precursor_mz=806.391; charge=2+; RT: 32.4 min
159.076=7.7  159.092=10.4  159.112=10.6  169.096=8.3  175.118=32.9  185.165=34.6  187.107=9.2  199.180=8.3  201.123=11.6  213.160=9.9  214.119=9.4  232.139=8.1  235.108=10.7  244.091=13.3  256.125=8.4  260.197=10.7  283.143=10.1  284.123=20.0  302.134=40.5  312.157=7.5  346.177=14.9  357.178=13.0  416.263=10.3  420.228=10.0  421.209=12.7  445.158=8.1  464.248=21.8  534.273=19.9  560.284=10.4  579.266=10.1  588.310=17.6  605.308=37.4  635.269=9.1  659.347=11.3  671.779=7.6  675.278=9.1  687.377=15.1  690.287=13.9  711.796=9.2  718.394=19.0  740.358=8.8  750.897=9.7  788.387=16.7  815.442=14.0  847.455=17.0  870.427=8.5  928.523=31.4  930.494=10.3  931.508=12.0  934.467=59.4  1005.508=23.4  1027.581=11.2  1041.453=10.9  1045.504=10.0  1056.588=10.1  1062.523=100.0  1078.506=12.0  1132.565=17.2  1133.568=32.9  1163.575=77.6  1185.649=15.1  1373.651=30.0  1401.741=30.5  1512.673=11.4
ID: VSDFTGASELANC[Carbamidomethyl]LK
Confidence: 0.99
Alternative assignments: nothing close
Modifications: carbamidomethylation on C13
Formula: C68H110N18O25S
Calculated mass: 1610.7610 Da
Share of listed intensity explained: 42%
Measured neutral mass: 1610.767 Da
Order not fixed by the main ion series: V1-S2, S8-E9, L14-K15
Ions assigned:
m/z 260.197: y2
m/z 420.228: y3
m/z 534.273: y4
m/z 605.308: y5
m/z 718.394: y6
m/z 934.467: y8
m/z 1005.508: y9
m/z 1062.523: y10
m/z 1163.575: y11
m/z 187.107: b2
m/z 302.134: b3
m/z 1078.506: b11
m/z 1045.504: y10-NH3
m/z 169.096: b2-H2O
m/z 284.123: b3-H2O
m/z 159.112: a2
m/z 159.076: internal TG

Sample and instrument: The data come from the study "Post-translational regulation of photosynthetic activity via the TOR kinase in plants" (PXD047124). This sample is of Nicotiana benthamiana origin. Proteins were digested with trypsin. The measurements used Q Exactive as the mass spectrometer and HCD for fragmentation.